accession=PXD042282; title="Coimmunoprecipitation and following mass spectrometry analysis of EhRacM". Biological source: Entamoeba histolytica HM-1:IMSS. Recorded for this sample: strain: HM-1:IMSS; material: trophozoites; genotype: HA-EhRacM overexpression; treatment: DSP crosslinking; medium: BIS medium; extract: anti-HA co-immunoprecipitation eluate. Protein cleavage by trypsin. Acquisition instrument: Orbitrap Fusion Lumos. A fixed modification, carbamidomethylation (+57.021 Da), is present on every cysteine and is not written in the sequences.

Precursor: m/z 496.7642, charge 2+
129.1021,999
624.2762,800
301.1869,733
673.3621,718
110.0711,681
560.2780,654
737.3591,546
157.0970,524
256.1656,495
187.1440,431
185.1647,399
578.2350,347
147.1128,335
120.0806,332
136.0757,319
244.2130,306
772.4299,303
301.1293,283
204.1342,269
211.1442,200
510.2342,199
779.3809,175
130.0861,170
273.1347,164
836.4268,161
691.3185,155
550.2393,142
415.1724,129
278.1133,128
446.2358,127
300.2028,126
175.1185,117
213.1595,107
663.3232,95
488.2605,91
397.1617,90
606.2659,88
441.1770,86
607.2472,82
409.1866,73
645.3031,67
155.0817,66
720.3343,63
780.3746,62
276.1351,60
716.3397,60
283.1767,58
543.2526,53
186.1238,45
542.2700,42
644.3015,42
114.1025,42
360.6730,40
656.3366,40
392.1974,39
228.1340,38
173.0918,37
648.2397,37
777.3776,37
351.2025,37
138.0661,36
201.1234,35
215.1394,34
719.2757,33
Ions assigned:
175.1185 → y1+ +R
409.1866 → y3+ +SM[Oxidation]
510.2342 → y4+ +T
624.2762 → y5+ +N
737.3591 → y6+ +I
836.4268 → y7+ +V
157.0970 → b2+ +GV
256.1656 → b3+ +V
446.2358 → y4-CH4SO+
560.2780 → y5-CH4SO+
606.2659 → y5-H2O+
607.2472 → y5-NH3+
673.3621 → y6-CH4SO+
720.3343 → y6-NH3+
360.6730 → y6-NH3++
772.4299 → y7-CH4SO+
129.1021 → a2+
Potential peptides:
1. GVVINTSM[Oxidation]R, confident, 99%
PTMs: oxidation on M8
Elemental formula: C40H73N13O14S
Theoretical neutral mass: 991.5121 Da
Mass error: +1.8 ppm
Explained intensity: 45%
Protein match: 26S protease regulatory subunit, putative (EHI_053020, C4M3C0)
Residues: 104-112
Measured neutral mass: 991.514 Da
Order not shown by the fragments: G1-V2, S7-M8